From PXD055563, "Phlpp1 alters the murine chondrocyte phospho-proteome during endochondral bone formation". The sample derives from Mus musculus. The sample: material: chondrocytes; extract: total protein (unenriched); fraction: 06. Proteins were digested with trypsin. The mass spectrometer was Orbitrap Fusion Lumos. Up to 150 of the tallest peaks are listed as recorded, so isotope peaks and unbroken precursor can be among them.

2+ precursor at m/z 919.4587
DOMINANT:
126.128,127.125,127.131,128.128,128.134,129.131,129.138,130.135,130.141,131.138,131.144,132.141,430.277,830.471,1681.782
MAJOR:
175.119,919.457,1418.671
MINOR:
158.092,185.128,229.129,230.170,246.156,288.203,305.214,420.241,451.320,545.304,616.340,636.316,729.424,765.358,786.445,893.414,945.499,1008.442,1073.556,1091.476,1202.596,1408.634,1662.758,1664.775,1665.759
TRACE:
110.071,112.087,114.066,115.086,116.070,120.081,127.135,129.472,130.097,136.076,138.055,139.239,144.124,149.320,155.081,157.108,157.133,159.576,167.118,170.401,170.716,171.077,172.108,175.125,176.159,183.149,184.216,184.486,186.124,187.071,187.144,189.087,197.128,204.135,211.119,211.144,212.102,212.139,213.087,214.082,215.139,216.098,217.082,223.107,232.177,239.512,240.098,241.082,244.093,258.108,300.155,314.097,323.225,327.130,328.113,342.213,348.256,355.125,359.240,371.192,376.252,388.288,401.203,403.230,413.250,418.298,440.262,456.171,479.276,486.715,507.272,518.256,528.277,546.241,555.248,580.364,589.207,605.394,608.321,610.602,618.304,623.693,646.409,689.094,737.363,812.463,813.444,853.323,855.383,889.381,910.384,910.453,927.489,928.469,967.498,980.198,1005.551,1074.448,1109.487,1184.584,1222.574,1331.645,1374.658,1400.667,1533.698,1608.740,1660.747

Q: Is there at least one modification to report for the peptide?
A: Yes, the following: a TMTpro tag on the N-terminus.

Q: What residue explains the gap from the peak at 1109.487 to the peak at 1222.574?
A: Difference 113.087, in line with leucine or isoleucine (L/I) (residue mass 113.084).

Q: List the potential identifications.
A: [+304.2071]-DSEEQDTLADALAR
Confidence in the match: 99%
Alternative assignments: n/a

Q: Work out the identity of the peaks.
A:
112.087  immonium R-NH3
126.128  reporter ion
127.125  reporter ion
127.131  reporter ion
127.135  reporter ion
128.128  reporter ion
128.134  reporter ion
129.131  reporter ion
129.138  reporter ion
130.135  reporter ion
130.141  reporter ion
131.138  reporter ion
131.144  reporter ion
132.141  reporter ion
157.108  y1-H2O
157.133  int. LA-CO
158.092  y1-NH3
175.119  y1
185.128  int. LA
187.071  int. AD
187.144  int. TL-CO
189.087  int. SE-CO
197.128  int. TL-H2O
215.139  int. TL
216.098  int. QD-CO
217.082  int. SE
229.129  y2-NH3
240.098  int. EQ-H2O
244.093  int. QD
246.156  y2
258.108  int. EQ
300.155  int. LAD
305.214  tag ion
342.213  y3-NH3
359.240  y3
371.192  int. LADA
401.203  int. DTLA
413.250  y4-NH3
420.241  b1
430.277  y4
479.276  a2
507.272  b2
528.277  y5-NH3
545.304  y5
608.321  a3
616.340  y6
618.304  b3-H2O
636.316  b3
729.424  y7
737.363  a4
765.358  b4
812.463  y8-H2O
813.444  y8-NH3
830.471  y8
893.414  b5
910.453  parent-H2O(2+)
919.457  parent(2+)
927.489  y9-H2O
928.469  y9-NH3
945.499  y9
1008.442  b6
1073.556  y10
1091.476  b7-H2O
1109.487  b7
1184.584  y11-H2O
1202.596  y11
1222.574  b8
1331.645  y12
1400.667  y13-H2O
1408.634  b10
1418.671  y13